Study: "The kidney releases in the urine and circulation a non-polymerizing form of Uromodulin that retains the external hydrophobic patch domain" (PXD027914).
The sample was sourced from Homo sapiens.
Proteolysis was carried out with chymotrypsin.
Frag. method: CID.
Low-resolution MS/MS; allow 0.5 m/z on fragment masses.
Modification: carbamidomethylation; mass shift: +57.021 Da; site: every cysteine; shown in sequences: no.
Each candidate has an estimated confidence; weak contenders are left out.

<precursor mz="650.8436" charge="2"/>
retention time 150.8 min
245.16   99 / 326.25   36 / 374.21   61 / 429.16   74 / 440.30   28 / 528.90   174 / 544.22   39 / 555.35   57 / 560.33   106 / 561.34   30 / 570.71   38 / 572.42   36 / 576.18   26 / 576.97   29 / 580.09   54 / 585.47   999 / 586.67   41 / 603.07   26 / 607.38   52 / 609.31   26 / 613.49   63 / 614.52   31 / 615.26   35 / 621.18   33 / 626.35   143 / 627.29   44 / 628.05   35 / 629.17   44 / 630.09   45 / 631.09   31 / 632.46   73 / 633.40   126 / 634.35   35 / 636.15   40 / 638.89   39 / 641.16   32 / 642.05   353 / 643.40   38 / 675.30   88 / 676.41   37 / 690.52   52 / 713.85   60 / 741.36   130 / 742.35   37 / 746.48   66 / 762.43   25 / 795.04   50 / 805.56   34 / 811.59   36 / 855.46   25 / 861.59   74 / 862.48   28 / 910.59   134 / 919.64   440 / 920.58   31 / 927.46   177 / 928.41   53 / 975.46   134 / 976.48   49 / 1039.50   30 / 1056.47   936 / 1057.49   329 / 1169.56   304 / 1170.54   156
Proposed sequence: VLINDADWELL
Estimated probability: 99%
Molecular formula: C60H93N13O19
Explained intensity: 52%
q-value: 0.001
Organism: Homo sapiens
Measured neutral mass: 1299.673 Da
Peak identities: 245.16 = y2 | 374.21 = y3 | 560.33 = y4 | 675.30 = y5 | 746.48 = y6 | 975.46 = y8 | 326.25 = b3 | 440.30 = b4 | 555.35 = b5 | 626.35 = b6 | 741.36 = b7 | 927.46 = b8 | 1056.47 = b9 | 1169.56 = b10 | 609.31 = b6-NH3 | 1039.50 = b9-NH3 | 642.05 = precursor-H2O++ | 561.34 = y4 M+1 | 627.29 = b6 M+1 | 676.41 = y5 M+1 | 742.35 = b7 M+1 | 928.41 = b8 M+1 | 976.48 = y8 M+1 | 1057.49 = b9 M+1 | 1170.54 = b10 M+1